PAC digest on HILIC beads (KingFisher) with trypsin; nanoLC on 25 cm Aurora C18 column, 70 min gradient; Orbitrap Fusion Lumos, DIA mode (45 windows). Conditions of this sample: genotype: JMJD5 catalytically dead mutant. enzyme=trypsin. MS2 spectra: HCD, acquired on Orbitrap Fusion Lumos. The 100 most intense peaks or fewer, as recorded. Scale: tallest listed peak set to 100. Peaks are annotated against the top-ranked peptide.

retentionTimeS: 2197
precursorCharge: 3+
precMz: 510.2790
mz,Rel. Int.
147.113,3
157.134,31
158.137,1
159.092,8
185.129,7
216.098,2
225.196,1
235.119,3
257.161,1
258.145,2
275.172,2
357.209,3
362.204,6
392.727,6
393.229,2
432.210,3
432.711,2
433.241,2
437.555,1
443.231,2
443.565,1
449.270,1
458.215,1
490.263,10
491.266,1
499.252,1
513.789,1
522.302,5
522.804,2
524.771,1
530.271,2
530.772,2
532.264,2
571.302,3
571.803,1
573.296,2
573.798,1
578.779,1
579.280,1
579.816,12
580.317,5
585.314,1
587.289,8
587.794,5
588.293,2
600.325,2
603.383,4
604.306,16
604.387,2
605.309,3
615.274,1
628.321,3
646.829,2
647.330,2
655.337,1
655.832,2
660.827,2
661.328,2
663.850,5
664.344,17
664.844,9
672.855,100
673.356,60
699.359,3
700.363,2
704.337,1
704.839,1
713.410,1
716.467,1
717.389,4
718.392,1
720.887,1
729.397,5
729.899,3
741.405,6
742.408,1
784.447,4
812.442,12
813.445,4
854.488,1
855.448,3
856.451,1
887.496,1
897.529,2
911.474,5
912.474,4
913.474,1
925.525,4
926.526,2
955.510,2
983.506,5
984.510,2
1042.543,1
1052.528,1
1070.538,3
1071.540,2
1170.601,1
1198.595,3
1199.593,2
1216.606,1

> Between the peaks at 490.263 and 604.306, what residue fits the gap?
Between the peaks lies a gap of 114.043, matching asparagine (N), for which the residue mass is 114.043.

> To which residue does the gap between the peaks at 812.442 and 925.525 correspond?
Taking the difference yields 113.083, in agreement with leucine or isoleucine (L/I), residue mass 113.084.

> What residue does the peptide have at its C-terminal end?
K (lysine).

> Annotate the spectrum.
147.113 = y1, 275.172 = y2, 362.204 = y3, 433.241 = y4, 490.263 = y5, 604.306 = y6, 717.389 = y7, 887.496 = y9, 522.302 = y10²⁺, 579.816 = y11²⁺, 672.855 = y12²⁺, 729.397 = y13²⁺, 185.129 = b2, 699.359 = b6, 812.442 = b7, 925.525 = b8, 257.161 = y2-H2O, 258.145 = y2-NH3, 513.789 = y10-NH3²⁺, 571.302 = y11-NH3²⁺, 663.850 = y12-H2O²⁺, 664.344 = y12-NH3²⁺, 720.887 = y13-NH3²⁺, 157.134 = a2, 784.447 = a7, 897.529 = a8, 216.098 = SQ internal, 458.215 = WDR internal, 159.092 = imm. W, 158.137 = a2 iso1, 491.266 = y5 iso1, 522.804 = y10²⁺ iso1, 571.803 = y11-NH3²⁺ iso1, 580.317 = y11²⁺ iso1, 605.309 = y6 iso1, 664.844 = y12-NH3²⁺ iso1, 673.356 = y12²⁺ iso1, 700.363 = b6 iso1, 718.392 = y7 iso1, 729.899 = y13²⁺ iso1, 813.445 = b7 iso1, 926.526 = b8 iso1

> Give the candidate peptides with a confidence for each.
1. ALWDRGLLNGASQK: 0.99

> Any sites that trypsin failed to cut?
n = 1; after R5.

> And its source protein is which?
Splicing factor 3B subunit 3 (SF3B3, Q15393, Homo sapiens), residues 1075 to 1088; it is shared, with other genes numbering 1.

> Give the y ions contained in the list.
y1, y2, y3, y4, y5, y6, y7, y9, y10, y11, y12 and y13.